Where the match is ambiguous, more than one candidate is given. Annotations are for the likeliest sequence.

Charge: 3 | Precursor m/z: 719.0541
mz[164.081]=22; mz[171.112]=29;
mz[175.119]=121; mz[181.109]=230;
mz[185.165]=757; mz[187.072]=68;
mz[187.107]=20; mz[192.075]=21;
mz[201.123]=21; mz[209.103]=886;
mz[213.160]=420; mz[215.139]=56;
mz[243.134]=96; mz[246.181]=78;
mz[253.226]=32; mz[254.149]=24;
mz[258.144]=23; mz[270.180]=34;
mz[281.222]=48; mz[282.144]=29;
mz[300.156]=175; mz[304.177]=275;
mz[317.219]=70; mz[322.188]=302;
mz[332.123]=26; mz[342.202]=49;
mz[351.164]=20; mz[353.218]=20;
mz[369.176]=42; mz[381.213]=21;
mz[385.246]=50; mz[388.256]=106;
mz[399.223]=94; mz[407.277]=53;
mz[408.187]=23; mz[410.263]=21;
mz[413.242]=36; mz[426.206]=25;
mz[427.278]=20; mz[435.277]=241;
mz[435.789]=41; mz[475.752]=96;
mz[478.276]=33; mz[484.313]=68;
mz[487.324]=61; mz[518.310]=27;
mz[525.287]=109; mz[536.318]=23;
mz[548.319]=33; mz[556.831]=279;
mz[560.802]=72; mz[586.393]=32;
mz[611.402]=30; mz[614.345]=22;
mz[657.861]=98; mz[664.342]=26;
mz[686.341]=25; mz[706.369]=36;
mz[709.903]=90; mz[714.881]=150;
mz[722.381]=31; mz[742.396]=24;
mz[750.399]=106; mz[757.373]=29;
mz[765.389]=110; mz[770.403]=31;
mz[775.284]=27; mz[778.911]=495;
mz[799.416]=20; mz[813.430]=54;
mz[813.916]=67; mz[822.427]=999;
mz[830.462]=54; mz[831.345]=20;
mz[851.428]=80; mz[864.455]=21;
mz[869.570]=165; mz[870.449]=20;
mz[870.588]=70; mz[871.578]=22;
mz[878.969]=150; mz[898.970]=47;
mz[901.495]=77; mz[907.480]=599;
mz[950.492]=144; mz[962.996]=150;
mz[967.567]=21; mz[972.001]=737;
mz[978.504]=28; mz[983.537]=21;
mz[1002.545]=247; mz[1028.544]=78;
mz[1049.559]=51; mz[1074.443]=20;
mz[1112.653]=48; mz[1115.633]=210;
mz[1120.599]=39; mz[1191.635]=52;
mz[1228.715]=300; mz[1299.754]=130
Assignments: 822.427 is y16 2+, 185.165 is a2, 972.001 is y19 2+, 907.480 is y18 2+, 778.911 is y15 2+, 213.160 is b2, 556.831 is y10 2+, 300.156 is internal-LEG, 869.570 is y8, 878.969 is y17 2+, 962.996 is y19-H2O 2+, 714.881 is y13 2+, 175.119 is y1, 750.399 is y14 2+, 657.861 is y12 2+, 243.134 is internal-LE, 399.223 is b4, 1028.544 is y20 2+, 187.072 is internal-EG, 813.916 is y16-NH3 2+, 215.139 is internal-LE-CO, 342.202 is b3, 1112.653 is y10, 898.970 is y18-NH3 2+, 706.369 is y13-NH3 2+, 413.242 is internal-LEGL, 548.319 is y10-NH3 2+, 770.403 is y15-NH3 2+, 611.402 is y5-NH3, 282.144 is internal-LEG-H2O, 171.112 is internal-GL, 258.144 is internal-GLS, 614.345 is y11 2+, 381.213 is b4-H2O, 201.123 is internal-LS, 967.567 is y9-NH3, 870.449 is y17-NH3 2+, 427.278 is y3-NH3
What it could be:
#1 VLEGLSGANSDQDAGIAIIRR: 99%
Mods: none | Precursor error: +0.5 ppm | Share of listed intensity explained: 55% | Bonds covered: 13 of 20 | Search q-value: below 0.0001 | Source protein: Chaperonin GroEL (groEL1, A1B877) | Residues whose order the peaks leave open: Q12-D13, A14-R20
Probable second peptide in the scan: HALITADEVVAAVK, 2+, precursor 718.91. Ions: 209.103 is b2, 246.181 is y2, 317.219 is y3, 322.188 is b3, 388.256 is y4, 487.324 is y5, 536.318 is b5, 586.393 is y6, 722.381 is b7, 830.462 is y8, 851.428 is b8, 901.495 is y9, 950.492 is b9, 1002.545 is y10, 1049.559 is b10, 1115.633 is y11, 1120.599 is b11, 1191.635 is b12, 1228.715 is y12, 1299.754 is y13

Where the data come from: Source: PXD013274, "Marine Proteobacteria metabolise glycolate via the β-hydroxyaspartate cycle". The sample is from Paracoccus denitrificans PD1222. Sample details: strain: PD1222; material: cells; time: mid-exponential phase; extract: SDS lysate, tryptic peptides (SP3). The peptides come from proteins digested with trypsin. Instrument of acquisition: Q Exactive.